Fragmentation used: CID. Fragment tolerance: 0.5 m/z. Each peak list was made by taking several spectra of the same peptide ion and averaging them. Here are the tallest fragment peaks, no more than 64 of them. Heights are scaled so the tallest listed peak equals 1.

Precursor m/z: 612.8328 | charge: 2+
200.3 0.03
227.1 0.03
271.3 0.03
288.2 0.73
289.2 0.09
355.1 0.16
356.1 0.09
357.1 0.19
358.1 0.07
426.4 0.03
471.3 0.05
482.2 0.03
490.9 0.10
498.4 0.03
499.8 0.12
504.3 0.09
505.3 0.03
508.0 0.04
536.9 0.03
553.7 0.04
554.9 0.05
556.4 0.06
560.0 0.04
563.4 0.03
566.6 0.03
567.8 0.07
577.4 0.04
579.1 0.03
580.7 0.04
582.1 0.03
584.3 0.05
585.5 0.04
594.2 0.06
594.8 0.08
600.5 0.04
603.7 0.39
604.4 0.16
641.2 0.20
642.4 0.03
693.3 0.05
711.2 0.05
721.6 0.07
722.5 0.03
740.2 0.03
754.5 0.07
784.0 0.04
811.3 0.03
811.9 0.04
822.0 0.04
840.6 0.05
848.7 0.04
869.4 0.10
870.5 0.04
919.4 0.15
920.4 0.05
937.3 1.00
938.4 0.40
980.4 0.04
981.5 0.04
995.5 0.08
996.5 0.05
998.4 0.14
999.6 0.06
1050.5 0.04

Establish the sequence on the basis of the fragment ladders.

Precursor m/z 612.8328, charge 2+, neutral mass 1223.651 Da.

y series from the C-terminal end, starting value H2O + H+ (19.018):
y2 288.2: +269.2 = a gap (could be L/I + R, in either order)
y4 504.3: +216.1 = a gap (could be C + L/I, or D + T, or E + S, in either order)
y5 641.2: +136.9 = H
y6 754.5: +113.3 = L/I
y7 869.4: +114.9 = D
y8 998.4: +129.0 = E
MH+ minus the last y ion: 226.3 = a gap (could be E + P, or L/I + L/I, in either order)

Starting from a proton (1.007), the b series reads from the N-terminus:
b2 227.1: +226.1 = a gap (could be E + P, or L/I + L/I, in either order)
b4 471.3: +244.2 = a gap (could be D + E, or F + P, or L/I + M, or M(+15.99) + P, in either order)
b5 584.3: +113.0 = L/I
b ion 937.3: +353.0 = an unresolved gap
b ion 1050.5: +113.2 = L/I
Step from the final b ion to the whole peptide (MH+ - H2O): 156.1 = R

That gives [gap 226.1]EDLH[gap 216.1]LR; these steps do not settle the rest. L is written for L/I.

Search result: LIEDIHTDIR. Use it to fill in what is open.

The gap of 226.1 is LI, calculated 226.168.
The gap of 216.1 is TD, calculated 216.075.
Peptide mass: 1223.651 Da (calculated).

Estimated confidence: 0.99
Ions assigned: b2 = 227.1, y2 = 288.2, b4 = 471.3, y8-H2O(2+) = 490.9, y8(2+) = 499.8, y4 = 504.3, y4 isotope = 505.3, b5 = 584.3, prec-H2O(2+) = 603.7, y5 = 641.2, y6 = 754.5, y7 = 869.4, y7 isotope = 870.5, b8-H2O = 919.4, b8-H2O isotope = 920.4, b8 = 937.3, b8 isotope = 938.4, y8-H2O = 980.4, y8-NH3 = 981.5, y8 = 998.4, y8 isotope = 999.6, b9 = 1050.5